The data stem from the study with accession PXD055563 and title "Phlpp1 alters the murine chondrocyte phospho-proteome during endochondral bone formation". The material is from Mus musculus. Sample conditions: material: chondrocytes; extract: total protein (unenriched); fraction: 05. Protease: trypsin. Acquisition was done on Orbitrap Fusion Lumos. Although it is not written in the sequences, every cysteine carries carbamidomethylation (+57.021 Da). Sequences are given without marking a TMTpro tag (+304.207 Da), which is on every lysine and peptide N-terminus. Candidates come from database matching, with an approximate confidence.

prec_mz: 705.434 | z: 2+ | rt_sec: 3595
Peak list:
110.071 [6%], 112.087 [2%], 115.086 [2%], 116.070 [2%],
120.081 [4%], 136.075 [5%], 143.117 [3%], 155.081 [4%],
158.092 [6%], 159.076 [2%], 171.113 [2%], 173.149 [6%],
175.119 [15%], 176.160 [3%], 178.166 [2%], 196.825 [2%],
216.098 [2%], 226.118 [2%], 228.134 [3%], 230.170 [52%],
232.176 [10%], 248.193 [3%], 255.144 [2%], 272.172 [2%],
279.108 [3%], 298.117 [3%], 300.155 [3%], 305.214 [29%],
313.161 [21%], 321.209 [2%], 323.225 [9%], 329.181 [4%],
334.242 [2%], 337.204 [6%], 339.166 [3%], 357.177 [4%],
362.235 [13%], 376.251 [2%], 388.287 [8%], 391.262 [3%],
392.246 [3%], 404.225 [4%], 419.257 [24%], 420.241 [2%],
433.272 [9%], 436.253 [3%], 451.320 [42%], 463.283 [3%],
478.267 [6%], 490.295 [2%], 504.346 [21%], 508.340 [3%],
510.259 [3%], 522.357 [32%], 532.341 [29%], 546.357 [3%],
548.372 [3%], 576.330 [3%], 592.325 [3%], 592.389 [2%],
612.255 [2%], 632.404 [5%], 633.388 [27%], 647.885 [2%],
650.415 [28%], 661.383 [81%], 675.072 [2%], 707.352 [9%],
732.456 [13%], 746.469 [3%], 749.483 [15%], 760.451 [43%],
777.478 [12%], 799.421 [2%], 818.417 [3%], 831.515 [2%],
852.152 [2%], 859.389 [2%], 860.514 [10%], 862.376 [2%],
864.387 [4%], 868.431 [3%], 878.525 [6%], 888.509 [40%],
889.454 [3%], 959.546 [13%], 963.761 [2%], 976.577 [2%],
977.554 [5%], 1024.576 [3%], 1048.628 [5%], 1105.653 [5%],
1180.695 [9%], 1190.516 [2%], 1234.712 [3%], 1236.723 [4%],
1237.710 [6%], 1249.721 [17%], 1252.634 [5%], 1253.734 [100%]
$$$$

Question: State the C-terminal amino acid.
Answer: That is lysine (K).

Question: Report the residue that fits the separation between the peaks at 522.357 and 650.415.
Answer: The two peaks differ by 128.058; this matches glutamine (Q), residue mass 128.059.

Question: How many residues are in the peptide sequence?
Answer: 8 amino acid residues.

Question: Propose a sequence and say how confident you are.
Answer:
1) GGLEVQAK: secure

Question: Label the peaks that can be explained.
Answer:
143.117 int GL-CO
171.113 int GL
228.134 int VQ
300.155 int GLE
305.214 cleaved tag
334.242 a1
339.166 int EVQ-H2O
357.177 int EVQ
362.235 b1
391.262 a2
419.257 b2
451.320 y1
504.346 a3
522.357 y2
532.341 b3
632.404 y3-H2O
633.388 y3-NH3
650.415 y3
661.383 b4
732.456 y4-NH3
749.483 y4
760.451 b5
860.514 y5-H2O
878.525 y5
888.509 b6
959.546 b7
1048.628 y7

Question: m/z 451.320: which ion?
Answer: m/z 451.320: y1, the last residue (K), charge 1+.

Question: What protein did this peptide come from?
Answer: Ribosome biogenesis protein BRX1 homolog (Brix1, Q9DCA5), residues 10 to 17.

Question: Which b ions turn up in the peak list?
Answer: b1, b2, b3, b4, b5, b6 and b7.

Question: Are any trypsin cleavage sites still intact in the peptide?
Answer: Missed cleavages: none.